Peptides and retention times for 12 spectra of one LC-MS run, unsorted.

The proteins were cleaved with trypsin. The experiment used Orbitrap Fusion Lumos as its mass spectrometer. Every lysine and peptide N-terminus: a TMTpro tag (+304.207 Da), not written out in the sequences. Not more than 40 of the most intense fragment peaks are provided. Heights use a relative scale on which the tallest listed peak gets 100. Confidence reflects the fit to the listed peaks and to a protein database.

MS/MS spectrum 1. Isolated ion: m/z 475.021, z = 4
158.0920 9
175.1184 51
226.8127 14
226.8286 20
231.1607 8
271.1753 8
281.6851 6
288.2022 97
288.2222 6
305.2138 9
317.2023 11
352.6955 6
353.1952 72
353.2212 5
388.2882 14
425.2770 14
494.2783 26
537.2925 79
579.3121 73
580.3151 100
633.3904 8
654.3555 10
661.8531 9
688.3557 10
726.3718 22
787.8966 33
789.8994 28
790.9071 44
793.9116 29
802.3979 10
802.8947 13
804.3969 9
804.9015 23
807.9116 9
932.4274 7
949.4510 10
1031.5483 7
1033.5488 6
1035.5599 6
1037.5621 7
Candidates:
- REDEDVKEIR (confident, 99%)
Fragment annotation: 158.0920: y1-NH3 | 175.1184: y1 | 231.1607: b1^2+ | 271.1753: y2-NH3 | 288.2022: y2 | 305.2138: cleaved tag | 353.1952: b3^2+ | 425.2770: y4^2+ | 494.2783: b7^3+ | 537.2925: b8^3+ | 654.3555: y8^2+ | 688.3557: b3-NH3 | 932.4274: b5-NH3 | 949.4510: b5
RT (min): 39.4

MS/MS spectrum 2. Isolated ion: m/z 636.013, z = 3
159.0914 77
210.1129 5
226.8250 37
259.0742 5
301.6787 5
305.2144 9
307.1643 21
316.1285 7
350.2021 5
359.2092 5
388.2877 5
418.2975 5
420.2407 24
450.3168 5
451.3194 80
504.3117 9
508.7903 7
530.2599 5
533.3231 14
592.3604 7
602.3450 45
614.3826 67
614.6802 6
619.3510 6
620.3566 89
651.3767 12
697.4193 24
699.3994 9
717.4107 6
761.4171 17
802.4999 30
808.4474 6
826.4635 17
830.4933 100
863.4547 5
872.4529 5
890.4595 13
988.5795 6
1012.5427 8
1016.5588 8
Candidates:
- DLSPLWEM(+15.99)YK (confident, 99%)
Fragment annotation: 159.0914: immonium W | 305.2144: cleaved tag | 316.1285: int. WE | 420.2407: b1 | 451.3194: y1 | 530.2599: y5-NH3^2+ | 533.3231: b2 | 592.3604: a3 | 602.3450: b3-H2O | 614.3826: y2 | 614.6802: p-CH4SO^3+ | 620.3566: b3 | 697.4193: y3-CH4SO | 699.3994: b4-H2O | 717.4107: b4 | 761.4171: y3 | 802.4999: a5 | 826.4635: y4-CH4SO | 830.4933: b5 | 872.4529: y4-H2O | 890.4595: y4 | 1012.5427: y5-CH4SO
RT (min): 81.2

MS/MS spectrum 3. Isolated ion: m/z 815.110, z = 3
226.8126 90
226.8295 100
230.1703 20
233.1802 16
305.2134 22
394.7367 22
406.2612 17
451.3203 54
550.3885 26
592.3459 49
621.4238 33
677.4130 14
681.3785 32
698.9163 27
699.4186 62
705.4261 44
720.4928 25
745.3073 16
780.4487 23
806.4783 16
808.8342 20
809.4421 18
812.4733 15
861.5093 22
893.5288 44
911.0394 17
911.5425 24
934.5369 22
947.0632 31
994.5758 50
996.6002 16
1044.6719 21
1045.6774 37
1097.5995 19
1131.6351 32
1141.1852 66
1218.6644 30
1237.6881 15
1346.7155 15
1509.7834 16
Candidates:
- MGVITQYQSHTLVQHIQR (confident, 99%)
Fragment annotation: 305.2134: cleaved tag | 592.3459: b3 | 681.3785: y5 | 705.4261: b4 | 780.4487: y6 | 806.4783: b5 | 809.4421: p-NH3^3+ | 893.5288: y7 | 934.5369: b6 | 994.5758: y8 | 1097.5995: b7 | 1131.6351: y9 | 1218.6644: y10 | 1346.7155: y11 | 1509.7834: y12
Probable second peptide in the scan: TGTLTEGKPQVVAVK (3+), giving 451.3203: y1 | 550.3885: y2 | 621.4238: y3 | 677.4130: b4 | 720.4928: y4 | 1044.6719: y7
RT (min): 61.5

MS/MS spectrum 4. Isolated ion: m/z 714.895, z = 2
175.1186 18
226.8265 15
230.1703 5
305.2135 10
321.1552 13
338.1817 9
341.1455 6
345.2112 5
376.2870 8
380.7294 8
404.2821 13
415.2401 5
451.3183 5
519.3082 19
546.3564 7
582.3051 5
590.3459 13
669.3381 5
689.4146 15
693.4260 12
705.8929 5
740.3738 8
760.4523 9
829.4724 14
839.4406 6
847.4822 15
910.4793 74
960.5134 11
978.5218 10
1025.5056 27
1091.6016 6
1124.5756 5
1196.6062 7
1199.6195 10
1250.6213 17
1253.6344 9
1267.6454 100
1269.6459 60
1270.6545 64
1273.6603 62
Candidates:
- VDAVASMIYR (confident, 99%)
Fragment annotation: 175.1186: y1 | 305.2135: cleaved tag | 321.1552: y2-NH3 | 338.1817: y2 | 376.2870: a1 | 404.2821: b1 | 519.3082: b2 | 582.3051: y4 | 590.3459: b3 | 669.3381: y5 | 689.4146: b4 | 705.8929: p-H2O^2+ | 740.3738: y6 | 760.4523: b5 | 829.4724: b6-H2O | 839.4406: y7 | 847.4822: b6 | 910.4793: y8 | 960.5134: b7-H2O | 978.5218: b7 | 1025.5056: y9 | 1091.6016: b8
RT (min): 77.0

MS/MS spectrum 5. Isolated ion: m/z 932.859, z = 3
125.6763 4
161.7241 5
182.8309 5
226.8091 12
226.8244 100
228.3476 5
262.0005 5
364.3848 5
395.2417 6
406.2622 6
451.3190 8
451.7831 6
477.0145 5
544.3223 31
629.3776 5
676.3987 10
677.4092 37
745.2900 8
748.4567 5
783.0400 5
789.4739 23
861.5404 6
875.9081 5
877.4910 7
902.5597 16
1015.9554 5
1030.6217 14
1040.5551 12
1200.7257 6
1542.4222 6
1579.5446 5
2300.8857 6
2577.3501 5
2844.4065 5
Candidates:
- TAQALLQGLGGLDTLYAEPEK (confident, 99%)
Fragment annotation: 406.2622: b1 | 451.3190: y1 | 676.3987: b4 | 677.4092: y3 | 789.4739: b5 | 877.4910: y5 | 902.5597: b6 | 1030.6217: b7 | 1040.5551: y6 | 1200.7257: b9
RT (min): 89.8

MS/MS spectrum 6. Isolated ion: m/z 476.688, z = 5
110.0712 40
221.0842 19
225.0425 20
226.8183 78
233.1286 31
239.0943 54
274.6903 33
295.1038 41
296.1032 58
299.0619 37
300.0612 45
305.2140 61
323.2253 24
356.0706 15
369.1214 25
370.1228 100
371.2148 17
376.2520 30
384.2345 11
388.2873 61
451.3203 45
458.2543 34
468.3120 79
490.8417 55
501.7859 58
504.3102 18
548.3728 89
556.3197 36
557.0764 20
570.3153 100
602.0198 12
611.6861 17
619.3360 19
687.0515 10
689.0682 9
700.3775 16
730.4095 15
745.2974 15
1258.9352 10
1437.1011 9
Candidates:
- AQDVQRHPYKPK (confident, 99%)
Fragment annotation: 110.0712: immonium H | 274.6903: y2^2+ | 305.2140: cleaved tag | 376.2520: b1 | 384.2345: int. VQR | 451.3203: y1 | 490.8417: y3^2+ | 501.7859: b6^2+ | 504.3102: b2 | 548.3728: y2 | 570.3153: b7^2+ | 619.3360: b3 | 700.3775: b9^2+
RT (min): 38.6

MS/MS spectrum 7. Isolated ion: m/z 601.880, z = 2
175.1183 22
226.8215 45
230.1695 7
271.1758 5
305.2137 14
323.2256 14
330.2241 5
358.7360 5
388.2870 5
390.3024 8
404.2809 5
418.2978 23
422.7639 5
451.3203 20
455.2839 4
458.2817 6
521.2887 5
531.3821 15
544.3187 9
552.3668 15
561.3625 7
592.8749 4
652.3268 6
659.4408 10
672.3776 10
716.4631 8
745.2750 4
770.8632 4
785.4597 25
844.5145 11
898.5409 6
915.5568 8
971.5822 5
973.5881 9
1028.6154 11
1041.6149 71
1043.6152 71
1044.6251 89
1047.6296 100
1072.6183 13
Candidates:
- ILQGQALR (confident, 99%)
Fragment annotation: 175.1183: y1 | 271.1758: y2-NH3 | 305.2137: cleaved tag | 390.3024: a1 | 418.2978: b1 | 531.3821: b2 | 544.3187: y5 | 592.8749: p-H2O^2+ | 659.4408: b3 | 672.3776: y6 | 716.4631: b4 | 785.4597: y7 | 844.5145: b5 | 915.5568: b6
RT (min): 57.6

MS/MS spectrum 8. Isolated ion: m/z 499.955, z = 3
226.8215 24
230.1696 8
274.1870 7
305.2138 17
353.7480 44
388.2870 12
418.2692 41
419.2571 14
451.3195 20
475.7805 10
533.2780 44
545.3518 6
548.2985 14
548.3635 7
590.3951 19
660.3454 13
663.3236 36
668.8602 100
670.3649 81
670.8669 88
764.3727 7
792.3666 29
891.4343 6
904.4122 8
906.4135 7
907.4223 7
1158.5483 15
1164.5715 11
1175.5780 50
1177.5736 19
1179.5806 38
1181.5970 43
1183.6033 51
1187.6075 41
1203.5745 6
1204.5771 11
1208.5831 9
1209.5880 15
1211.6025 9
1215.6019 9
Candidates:
- NEDEVRK (confident, 99%)
Fragment annotation: 305.2138: cleaved tag | 353.7480: y3^2+ | 418.2692: y4^2+ | 419.2571: b1 | 451.3195: y1 | 475.7805: y5^2+ | 548.2985: b2 | 590.3951: y2-NH3 | 663.3236: b3 | 764.3727: a4 | 792.3666: b4 | 891.4343: b5
RT (min): 34.2

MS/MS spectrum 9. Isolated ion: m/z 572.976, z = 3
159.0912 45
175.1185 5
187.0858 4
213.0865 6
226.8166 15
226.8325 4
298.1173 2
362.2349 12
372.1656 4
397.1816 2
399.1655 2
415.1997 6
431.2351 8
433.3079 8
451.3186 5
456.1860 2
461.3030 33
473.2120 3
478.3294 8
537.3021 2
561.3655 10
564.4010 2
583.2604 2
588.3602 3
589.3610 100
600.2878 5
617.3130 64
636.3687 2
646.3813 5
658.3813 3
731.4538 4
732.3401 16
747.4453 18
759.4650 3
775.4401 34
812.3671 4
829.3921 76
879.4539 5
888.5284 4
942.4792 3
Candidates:
- GVQWIPDWGQAR (confident, 99%)
Fragment annotation: 159.0912: immonium W | 175.1185: y1 | 213.0865: int. PD | 362.2349: b1 | 372.1656: int. WGQ | 399.1655: int. PDW | 415.1997: y7^2+ | 431.2351: y4 | 433.3079: a2 | 456.1860: int. PDWG | 461.3030: b2 | 561.3655: a3 | 589.3610: b3 | 600.2878: y5-NH3 | 617.3130: y5 | 732.3401: y6 | 747.4453: a4 | 775.4401: b4 | 812.3671: y7-NH3 | 829.3921: y7 | 888.5284: b5 | 942.4792: y8
RT (min): 80.5

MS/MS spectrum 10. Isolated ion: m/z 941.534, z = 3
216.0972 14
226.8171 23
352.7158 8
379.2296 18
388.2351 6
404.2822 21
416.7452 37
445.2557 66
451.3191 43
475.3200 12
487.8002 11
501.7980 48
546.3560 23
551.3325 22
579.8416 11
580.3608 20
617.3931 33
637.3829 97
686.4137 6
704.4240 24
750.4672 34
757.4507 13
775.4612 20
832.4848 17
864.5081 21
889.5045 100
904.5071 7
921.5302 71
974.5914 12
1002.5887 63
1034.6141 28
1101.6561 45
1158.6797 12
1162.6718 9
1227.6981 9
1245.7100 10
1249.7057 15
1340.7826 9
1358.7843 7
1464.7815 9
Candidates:
- VAAASAGGIVGSLSQSQLGNLGEK (confident, 99%)
Fragment annotation: 216.0972: int. SQ | 404.2822: b1 | 451.3191: y1 | 475.3200: b2 | 546.3560: b3 | 580.3608: y2 | 617.3931: b4 | 637.3829: y3 | 686.4137: b5-H2O | 704.4240: b5 | 750.4672: y4 | 757.4507: b6-H2O | 775.4612: b6 | 832.4848: b7 | 864.5081: y5 | 889.5045: b8 | 904.5071: y6-NH3 | 921.5302: y6 | 974.5914: a9 | 1002.5887: b9 | 1034.6141: y7 | 1101.6561: b10 | 1158.6797: b11 | 1162.6718: y8 | 1227.6981: b12-H2O | 1245.7100: b12 | 1249.7057: y9 | 1340.7826: b13-H2O | 1358.7843: b13
RT (min): 81.8

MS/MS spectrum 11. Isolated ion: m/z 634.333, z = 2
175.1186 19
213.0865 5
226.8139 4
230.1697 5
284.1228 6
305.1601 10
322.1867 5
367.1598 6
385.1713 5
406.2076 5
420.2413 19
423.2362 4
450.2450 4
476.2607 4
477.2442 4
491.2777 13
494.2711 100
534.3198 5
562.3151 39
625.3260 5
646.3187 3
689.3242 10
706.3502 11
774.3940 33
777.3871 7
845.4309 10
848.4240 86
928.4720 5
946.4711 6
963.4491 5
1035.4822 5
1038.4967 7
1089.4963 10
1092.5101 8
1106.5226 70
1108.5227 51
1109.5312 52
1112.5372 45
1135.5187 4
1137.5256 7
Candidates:
- DAAPDATFR (confident, 99%)
Fragment annotation: 175.1186: y1 | 213.0865: int. PD | 284.1228: int. APD | 305.1601: y2-NH3 | 322.1867: y2 | 385.1713: int. PDAT | 406.2076: y3-NH3 | 420.2413: b1 | 423.2362: y3 | 476.2607: y4-H2O | 477.2442: y4-NH3 | 491.2777: b2 | 494.2711: y4 | 534.3198: a3 | 562.3151: b3 | 625.3260: p-H2O^2+ | 689.3242: y6-NH3 | 706.3502: y6 | 774.3940: b5 | 777.3871: y7 | 845.4309: b6 | 848.4240: y8 | 928.4720: b7-H2O | 946.4711: b7
RT (min): 43.7

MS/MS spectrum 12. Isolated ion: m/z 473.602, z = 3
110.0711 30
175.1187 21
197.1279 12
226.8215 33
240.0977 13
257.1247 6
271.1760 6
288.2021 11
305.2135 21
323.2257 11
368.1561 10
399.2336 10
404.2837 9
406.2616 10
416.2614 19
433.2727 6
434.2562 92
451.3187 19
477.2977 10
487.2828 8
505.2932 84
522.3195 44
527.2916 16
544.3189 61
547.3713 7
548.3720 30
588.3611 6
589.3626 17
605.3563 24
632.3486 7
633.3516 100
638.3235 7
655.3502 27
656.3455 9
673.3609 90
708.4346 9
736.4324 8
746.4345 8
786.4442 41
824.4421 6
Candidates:
- EAQIEQQLR (confident, 99%)
Fragment annotation: 175.1187: y1 | 257.1247: int. QQ | 271.1760: y2-NH3 | 288.2021: y2 | 305.2135: cleaved tag | 399.2336: y3-NH3 | 406.2616: a1 | 416.2614: y3 | 434.2562: b1 | 477.2977: a2 | 487.2828: b2-H2O | 505.2932: b2 | 527.2916: y4-NH3 | 544.3189: y4 | 605.3563: a3 | 633.3516: b3 | 655.3502: y5-H2O | 673.3609: y5 | 746.4345: b4 | 786.4442: y6
RT (min): 49.4